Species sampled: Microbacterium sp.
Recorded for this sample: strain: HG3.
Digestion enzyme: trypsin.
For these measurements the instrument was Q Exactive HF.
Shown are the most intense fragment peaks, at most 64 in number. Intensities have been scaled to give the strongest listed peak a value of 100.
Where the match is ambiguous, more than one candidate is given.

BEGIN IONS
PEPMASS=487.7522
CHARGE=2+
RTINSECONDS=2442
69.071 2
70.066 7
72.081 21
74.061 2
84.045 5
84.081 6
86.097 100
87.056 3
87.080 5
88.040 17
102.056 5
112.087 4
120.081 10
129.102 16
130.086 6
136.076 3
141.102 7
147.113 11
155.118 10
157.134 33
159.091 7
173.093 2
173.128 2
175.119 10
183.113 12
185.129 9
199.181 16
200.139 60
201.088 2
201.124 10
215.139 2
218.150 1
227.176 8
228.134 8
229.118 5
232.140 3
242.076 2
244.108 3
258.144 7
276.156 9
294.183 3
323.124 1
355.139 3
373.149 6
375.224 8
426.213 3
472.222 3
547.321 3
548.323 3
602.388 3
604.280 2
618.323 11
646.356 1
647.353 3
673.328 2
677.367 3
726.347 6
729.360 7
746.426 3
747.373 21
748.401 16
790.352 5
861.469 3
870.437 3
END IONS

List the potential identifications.
* NIEGWVEK: 99%

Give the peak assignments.
- 86.097: immonium L/I
- 200.139: a2
- 747.373: y6
- 72.081: immonium V
- 129.102: y1-H2O
- 147.113: y1
- 618.323: y5
- 201.124: internal VE-CO
- 276.156: y2
- 228.134: b2
- 375.224: y3
- 729.360: y6-H2O
- 258.144: y2-H2O
- 159.091: immonium W
- 373.149: internal EGW
- 84.081: immonium K-NH3
- 130.086: y1-NH3
- 229.118: internal VE
- 102.056: immonium E
- 84.045: immonium E-H2O
- 87.056: a1
- 244.108: internal GW
- 472.222: internal EGWV
- 355.139: internal EGW-H2O